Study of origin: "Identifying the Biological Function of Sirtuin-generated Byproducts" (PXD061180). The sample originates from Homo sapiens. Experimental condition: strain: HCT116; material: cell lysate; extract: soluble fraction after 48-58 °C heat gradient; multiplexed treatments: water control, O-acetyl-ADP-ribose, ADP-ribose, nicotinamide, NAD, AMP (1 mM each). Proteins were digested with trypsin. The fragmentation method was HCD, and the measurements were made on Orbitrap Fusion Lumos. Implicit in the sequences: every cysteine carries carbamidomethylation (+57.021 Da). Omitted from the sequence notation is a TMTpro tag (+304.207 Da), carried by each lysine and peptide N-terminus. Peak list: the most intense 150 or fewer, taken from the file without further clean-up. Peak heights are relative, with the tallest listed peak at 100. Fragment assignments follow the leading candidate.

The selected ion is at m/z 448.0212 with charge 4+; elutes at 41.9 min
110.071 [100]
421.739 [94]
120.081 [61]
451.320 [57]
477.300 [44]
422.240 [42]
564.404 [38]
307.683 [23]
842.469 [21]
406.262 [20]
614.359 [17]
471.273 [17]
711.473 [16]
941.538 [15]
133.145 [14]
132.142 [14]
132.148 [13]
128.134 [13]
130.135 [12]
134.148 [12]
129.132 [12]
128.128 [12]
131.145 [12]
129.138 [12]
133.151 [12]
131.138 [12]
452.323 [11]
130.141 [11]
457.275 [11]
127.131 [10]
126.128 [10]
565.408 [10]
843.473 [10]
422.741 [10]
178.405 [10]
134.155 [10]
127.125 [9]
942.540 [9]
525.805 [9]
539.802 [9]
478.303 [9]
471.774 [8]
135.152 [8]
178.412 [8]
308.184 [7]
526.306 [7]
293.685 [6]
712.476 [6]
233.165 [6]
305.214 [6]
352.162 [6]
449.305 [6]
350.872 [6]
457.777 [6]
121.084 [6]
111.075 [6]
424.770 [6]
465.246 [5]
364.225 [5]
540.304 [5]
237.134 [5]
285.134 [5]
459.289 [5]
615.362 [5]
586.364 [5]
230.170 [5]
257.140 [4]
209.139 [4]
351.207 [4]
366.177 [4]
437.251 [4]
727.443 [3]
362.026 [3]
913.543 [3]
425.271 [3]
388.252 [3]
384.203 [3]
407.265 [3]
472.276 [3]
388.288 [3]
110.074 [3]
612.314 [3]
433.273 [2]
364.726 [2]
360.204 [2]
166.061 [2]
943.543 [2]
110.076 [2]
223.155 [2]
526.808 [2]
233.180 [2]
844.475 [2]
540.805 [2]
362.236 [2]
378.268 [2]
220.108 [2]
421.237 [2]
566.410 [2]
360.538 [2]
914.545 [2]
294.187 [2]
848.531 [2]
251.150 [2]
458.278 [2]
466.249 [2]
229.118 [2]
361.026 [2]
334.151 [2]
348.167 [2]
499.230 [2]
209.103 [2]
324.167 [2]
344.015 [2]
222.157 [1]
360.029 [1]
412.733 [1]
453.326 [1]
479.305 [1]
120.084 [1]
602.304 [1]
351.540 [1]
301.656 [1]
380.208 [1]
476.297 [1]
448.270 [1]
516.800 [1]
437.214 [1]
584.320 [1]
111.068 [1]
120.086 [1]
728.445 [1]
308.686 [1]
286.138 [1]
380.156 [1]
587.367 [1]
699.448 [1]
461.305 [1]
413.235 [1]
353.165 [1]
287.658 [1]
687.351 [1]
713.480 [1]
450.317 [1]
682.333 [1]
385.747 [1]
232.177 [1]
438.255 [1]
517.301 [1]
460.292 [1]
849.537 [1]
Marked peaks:
y1	451.320
y2	564.404
y3	711.473
y4	848.531
y4++	424.770
b1	406.262
b2	477.300
b3	614.359
b3++	307.683
b4	727.443
b4++	364.225
b5	842.469
b5++	421.739
b6	941.538
b6++	471.273
b7++	539.802
b7+++	360.204
b2-H2O	459.289
b5-H2O++	412.733
a1	378.268
a3	586.364
a4	699.448
a6	913.543
internal-AH	209.103
internal-VH-CO	209.139
internal-HI-CO	223.155
internal-ID	229.118
internal-VH	237.134
internal-HI	251.150
internal-HF-CO	257.140
internal-HF	285.134
internal-DVH	352.162
internal-HID	366.177
internal-VHF	384.203
internal-AHID	437.214
internal-HIDV	465.246
internal-DVHF	499.230
immonium H	110.071
immonium F	120.081
intact tag	305.214
reporter ion	126.128
reporter ion	127.125
reporter ion	127.131
reporter ion	128.128
reporter ion	128.134
reporter ion	129.132
reporter ion	129.138
reporter ion	130.135
reporter ion	130.141
reporter ion	131.138
reporter ion	131.145
reporter ion	132.142
reporter ion	132.148
reporter ion	133.145
reporter ion	133.151
reporter ion	134.148
reporter ion	134.155
reporter ion	135.152
immonium F 13C	121.084
internal-HF 13C	286.138
b3++ 13C	308.184
b3++ 13C2	308.686
internal-DVH 13C	353.165
b7+++ 13C	360.538
b4++ 13C	364.726
b1 13C	407.265
b5-H2O++ 13C	413.235
b5++ 13C	422.240
b5++ 13C2	422.741
y4++ 13C	425.271
y1 13C	452.323
y1 13C2	453.326
b2-H2O 13C	460.292
internal-HIDV 13C	466.249
b6++ 13C	471.774
b6++ 13C2	472.276
b2 13C	478.303
b2 13C2	479.305
b7++ 13C	540.304
b7++ 13C2	540.805
y2 13C	565.408
y2 13C2	566.410
a3 13C	587.367
b3 13C	615.362
y3 13C	712.476
y3 13C2	713.480
b4 13C	728.445
b5 13C	843.473
b5 13C2	844.475
y4 13C	849.537
a6 13C	914.545
b6 13C	942.540
b6 13C2	943.543
ID: TAHIDVHFLK
Confidence: 0.99
Molecular formula: C71[13C]14H135N17[15N]4O20
Mass error: +0.8 ppm
Bond coverage: 9 of 9
Protein match: Integrin alpha-6 (ITGA6, P23229)
Precursor neutral mass: 1788.056 Da
Residues the ladder does not order: none